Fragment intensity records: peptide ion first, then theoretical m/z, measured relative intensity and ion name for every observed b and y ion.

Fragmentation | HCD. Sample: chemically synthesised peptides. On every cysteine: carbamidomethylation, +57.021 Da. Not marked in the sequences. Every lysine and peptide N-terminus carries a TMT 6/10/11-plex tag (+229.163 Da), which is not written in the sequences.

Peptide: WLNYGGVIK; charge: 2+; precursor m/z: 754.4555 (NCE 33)
376.276  100 "y1"
416.250  83 "b1"
489.360  64 "y2"
529.334  47 "b2"
643.377  73 "b3"
645.450  15 "y4"
702.471  71 "y5"
806.440  17 "b4"
865.534  52 "y6"
979.577  79 "y7"
1019.551  21 "b7"
1092.661  92 "y8"
1132.635  39 "b8"

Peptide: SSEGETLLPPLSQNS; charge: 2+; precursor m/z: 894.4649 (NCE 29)
220.093  3 "y2"
348.151  1 "y3"
435.183  3 "y4"
533.277  2 "b3"
645.320  4 "y6"
719.341  3 "b5"
742.373  100 "y7"
820.389  7 "b6"
855.457  3 "y8"
933.473  28 "b7"
1046.557  96 "b8"
1143.609  1 "b9"
1353.746  3 "b11"

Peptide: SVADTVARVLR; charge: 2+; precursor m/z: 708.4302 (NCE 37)
175.119  86 "y1"
288.203  9 "y2"
317.202  46 "b1"
387.271  9 "y3"
407.767  10 "y7++"
416.271  21 "b2"
487.308  10 "b3"
515.298  20 "b8++"
564.832  7 "b9++"
602.335  100 "b4"
621.374  30 "b10++"
703.382  22 "b5"
802.451  25 "b6"
814.526  50 "y7"
873.488  10 "b7"
929.553  6 "y8"
1000.590  10 "y9"
1128.657  6 "b9"

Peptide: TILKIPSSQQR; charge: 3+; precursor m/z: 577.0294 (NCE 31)
175.119  24 "y1"
303.178  2 "y2"
331.218  10 "b1"
351.680  4 "y6++"
431.236  1 "y3"
444.302  7 "b2"
457.826  41 "b4++"
514.368  100 "b5++"
518.268  2 "y4"
557.386  4 "b3"
562.894  1 "b6++"
586.851  8 "y8++"
605.300  3 "y5"
606.410  16 "b7++"
643.393  14 "y9++"
649.926  14 "b8++"
699.935  23 "y10++"
702.353  59 "y6"
713.955  23 "b9++"
777.985  29 "b10++"
815.437  10 "y7"
914.644  1 "b4"
1027.728  3 "b5"

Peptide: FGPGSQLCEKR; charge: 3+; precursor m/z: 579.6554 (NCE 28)
175.119  35 "y1"
266.692  100 "y2++"
331.213  9 "y3++"
377.239  31 "b1"
411.229  5 "y4++"
434.260  16 "b2"
467.771  9 "y5++"
531.800  5 "y6++"
532.377  2 "y2"
575.316  4 "y7++"
588.334  8 "b4"
603.827  5 "y8++"
652.353  26 "y9++"
675.366  6 "b5"
680.864  48 "y10++"
781.924  30 "b10++"
803.425  15 "b6"
821.450  3 "y4"
916.509  5 "b7"
1205.582  10 "b9"

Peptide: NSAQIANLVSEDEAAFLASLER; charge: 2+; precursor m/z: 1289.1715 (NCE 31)
175.119  36 "y1"
344.213  31 "b1"
431.245  17 "b2"
502.282  38 "b3"
504.278  29 "y4"
575.315  15 "y5"
630.341  100 "b4"
688.399  31 "y6"
743.425  96 "b5"
814.462  71 "b6"
835.467  11 "y7"
906.504  9 "y8"
928.505  47 "b7"
977.541  13 "y9"
1041.589  63 "b8"
1106.584  71 "y10"
1140.657  97 "b9"
1221.611  27 "y11"
1356.732  10 "b11"
1437.686  93 "y13"
1471.759  43 "b12"
1536.754  37 "y14"
1649.838  15 "y15"
1763.881  35 "y16"
1834.918  61 "y17"
1948.002  29 "y18"

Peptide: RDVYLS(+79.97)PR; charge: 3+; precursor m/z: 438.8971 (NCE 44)
175.119  100 "y1"
193.639  16 "b1++"
251.153  78 "b2++"
272.172  65 "y2"
300.687  17 "b3++"
382.219  18 "b4++"
386.271  4 "b1"
438.761  7 "b5++"
501.298  4 "b2"
600.367  7 "b3"
763.430  7 "b4"

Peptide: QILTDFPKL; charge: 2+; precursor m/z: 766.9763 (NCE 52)
358.229  100 "b1"
471.313  24 "b2"
489.360  5 "y2"
584.397  7 "b3"
586.413  12 "y3"
685.445  2 "b4"
733.481  3 "y4"
800.472  8 "b5"

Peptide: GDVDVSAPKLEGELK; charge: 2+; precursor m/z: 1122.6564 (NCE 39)
287.192  6 "b1"
376.276  32 "y1"
402.219  49 "b2"
489.360  22 "y2"
501.287  9 "b3"
616.314  100 "b4"
618.402  5 "y3"
664.385  6 "b9++"
675.424  28 "y4"
686.434  27 "y8++"
715.382  19 "b5"
720.927  4 "b10++"
721.953  8 "y9++"
765.469  7 "y10++"
785.448  5 "b11++"
802.414  28 "b6"
804.466  11 "y5"
813.959  2 "b12++"
815.003  12 "y11++"
872.516  3 "y12++"
873.452  20 "b7"
878.480  8 "b13++"
917.551  10 "y6"
922.051  7 "y13++"
935.022  2 "b14++"
970.504  2 "b8"
1327.762  3 "b9"
1371.861  17 "y8"
1440.846  3 "b10"
1442.898  4 "y9"
1529.930  6 "y10"
1569.889  2 "b11"
1628.999  3 "y11"

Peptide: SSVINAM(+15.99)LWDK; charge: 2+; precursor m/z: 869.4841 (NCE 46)
317.202  40 "b1"
376.276  47 "y1"
404.234  100 "b2"
491.303  15 "y2"
503.303  74 "b3"
616.387  33 "b4"
677.382  10 "y3"
730.430  40 "b5"
790.466  4 "y4"
801.467  18 "b6"